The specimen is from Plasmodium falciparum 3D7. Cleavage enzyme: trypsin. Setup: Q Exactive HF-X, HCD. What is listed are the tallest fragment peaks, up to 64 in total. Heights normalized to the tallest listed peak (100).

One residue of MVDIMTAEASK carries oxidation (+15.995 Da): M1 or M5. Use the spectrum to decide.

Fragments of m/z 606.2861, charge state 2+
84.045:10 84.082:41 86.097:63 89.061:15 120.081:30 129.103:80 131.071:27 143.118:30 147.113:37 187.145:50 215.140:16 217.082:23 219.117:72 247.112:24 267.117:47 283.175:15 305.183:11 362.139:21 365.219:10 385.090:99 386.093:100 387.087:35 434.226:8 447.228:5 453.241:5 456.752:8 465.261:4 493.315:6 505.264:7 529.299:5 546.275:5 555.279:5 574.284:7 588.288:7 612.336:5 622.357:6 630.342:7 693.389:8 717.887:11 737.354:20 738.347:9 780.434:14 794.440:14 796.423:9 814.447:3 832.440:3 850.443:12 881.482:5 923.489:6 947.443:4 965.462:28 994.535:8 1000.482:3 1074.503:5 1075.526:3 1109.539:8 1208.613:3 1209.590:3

Ion(s) b2 at 247.112, b3 at 362.139 and y9 at 965.462: match for M1, no match for M5. The modification is on M1: M(+15.99)VDIMTAEASK.

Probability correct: 99%
Peaks accounted for:
y1 +K: 147.113
y3 +AS: 305.183
y4 +E: 434.226
y5 +A: 505.264
y7 +MT: 737.354
y8 +I: 850.443
y9 +D: 965.462
b2 +M(+15.99)V: 247.112
b3 +D: 362.139
y1-H2O: 129.103
a2: 219.117
Imm-E-H2O: 84.045
Imm-K-NH3: 84.082
Imm-L/I: 86.097